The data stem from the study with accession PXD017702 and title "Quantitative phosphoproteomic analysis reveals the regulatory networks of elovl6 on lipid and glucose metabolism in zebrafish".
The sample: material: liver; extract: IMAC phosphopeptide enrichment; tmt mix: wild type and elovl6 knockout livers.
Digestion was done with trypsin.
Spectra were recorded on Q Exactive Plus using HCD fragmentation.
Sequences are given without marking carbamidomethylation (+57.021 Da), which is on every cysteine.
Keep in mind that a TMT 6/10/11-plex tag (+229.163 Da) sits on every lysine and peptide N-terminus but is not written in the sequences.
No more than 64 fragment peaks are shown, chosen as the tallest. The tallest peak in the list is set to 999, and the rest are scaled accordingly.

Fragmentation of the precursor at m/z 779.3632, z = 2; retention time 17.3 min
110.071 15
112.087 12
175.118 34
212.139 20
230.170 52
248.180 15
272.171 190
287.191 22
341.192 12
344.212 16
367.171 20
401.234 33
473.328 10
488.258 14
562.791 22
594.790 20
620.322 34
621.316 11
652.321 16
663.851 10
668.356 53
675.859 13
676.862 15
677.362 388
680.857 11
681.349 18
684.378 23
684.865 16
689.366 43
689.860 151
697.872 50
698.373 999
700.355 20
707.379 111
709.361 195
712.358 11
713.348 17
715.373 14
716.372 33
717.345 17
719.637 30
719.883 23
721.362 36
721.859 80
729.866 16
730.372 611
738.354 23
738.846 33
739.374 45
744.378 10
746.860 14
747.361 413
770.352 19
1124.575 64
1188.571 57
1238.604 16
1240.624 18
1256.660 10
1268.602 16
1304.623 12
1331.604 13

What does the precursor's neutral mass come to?
M = (m/z − 1.00728) × 2 = 1556.712 Da.

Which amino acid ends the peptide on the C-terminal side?
Arginine, R.

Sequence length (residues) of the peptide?
Length: 13 residues.

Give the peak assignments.
imm R-NH3 112.09
y1 175.12
intact tag 230.17
y2 272.17
b1 287.19
y3-H3PO4 341.19
b2 344.21
b3 401.23
y4-H3PO4 488.26
b11-H3PO4 2+ 594.79
precursor-H3PO4 2+ 730.37
precursor-CH4SO 2+ 747.36
precursor-H2O 2+ 770.35
b11-H3PO4 1188.57

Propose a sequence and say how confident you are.
GGGPGM[+15.9949]GGRFS[+79.9663]PR (high, 99%)

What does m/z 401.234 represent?
Assignment for m/z 401.234: b3, i.e. the first 3 residues (GGG), charge 1+.

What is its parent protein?
Serine/arginine-rich splicing factor 5 (srsf5a, Q6TGT9), residues 79 to 91.

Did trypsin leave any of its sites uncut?
Yes; the enzyme missed 1, after R9.

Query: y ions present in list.
y1 and y2.